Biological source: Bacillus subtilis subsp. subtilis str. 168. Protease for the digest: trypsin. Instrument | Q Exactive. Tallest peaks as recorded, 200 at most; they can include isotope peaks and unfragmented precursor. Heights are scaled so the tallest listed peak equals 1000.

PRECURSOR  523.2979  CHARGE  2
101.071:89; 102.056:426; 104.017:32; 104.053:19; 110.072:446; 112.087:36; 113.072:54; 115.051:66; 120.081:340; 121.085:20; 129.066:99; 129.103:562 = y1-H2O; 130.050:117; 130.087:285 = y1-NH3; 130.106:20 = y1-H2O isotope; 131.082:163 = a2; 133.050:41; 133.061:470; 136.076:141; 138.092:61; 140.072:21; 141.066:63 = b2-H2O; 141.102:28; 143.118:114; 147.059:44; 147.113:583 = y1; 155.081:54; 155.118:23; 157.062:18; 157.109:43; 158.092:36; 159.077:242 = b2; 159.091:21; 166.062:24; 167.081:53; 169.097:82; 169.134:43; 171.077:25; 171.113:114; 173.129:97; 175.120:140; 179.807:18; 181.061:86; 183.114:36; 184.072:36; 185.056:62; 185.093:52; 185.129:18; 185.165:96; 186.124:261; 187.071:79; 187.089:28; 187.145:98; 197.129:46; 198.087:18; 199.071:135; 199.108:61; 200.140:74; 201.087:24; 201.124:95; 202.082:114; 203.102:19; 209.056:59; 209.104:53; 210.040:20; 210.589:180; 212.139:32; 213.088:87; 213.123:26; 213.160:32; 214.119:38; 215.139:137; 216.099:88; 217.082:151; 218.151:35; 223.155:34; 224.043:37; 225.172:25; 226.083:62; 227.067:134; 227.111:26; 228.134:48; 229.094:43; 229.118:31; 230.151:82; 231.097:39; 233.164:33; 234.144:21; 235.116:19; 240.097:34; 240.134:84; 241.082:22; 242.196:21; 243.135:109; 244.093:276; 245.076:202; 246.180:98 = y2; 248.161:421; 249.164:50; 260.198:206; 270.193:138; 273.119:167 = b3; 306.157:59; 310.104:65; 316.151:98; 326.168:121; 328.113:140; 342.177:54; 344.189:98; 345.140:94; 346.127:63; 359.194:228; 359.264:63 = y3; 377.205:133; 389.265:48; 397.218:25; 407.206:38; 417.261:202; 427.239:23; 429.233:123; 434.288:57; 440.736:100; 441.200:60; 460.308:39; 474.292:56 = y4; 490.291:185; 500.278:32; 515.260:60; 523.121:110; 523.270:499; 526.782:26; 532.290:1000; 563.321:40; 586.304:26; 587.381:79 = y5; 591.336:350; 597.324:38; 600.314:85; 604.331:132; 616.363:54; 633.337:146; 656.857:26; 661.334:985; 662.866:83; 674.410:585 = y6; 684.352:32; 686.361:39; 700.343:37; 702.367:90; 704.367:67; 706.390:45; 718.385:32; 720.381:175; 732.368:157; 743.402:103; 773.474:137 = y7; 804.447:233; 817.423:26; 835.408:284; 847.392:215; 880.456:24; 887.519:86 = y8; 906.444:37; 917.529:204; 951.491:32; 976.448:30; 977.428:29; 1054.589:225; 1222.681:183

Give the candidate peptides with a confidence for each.
ASNVSIDLVK (99%)

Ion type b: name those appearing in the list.
b2 and b3.

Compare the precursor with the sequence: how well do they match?
We calculate m/z 523.2980, so the error is -0.3 ppm.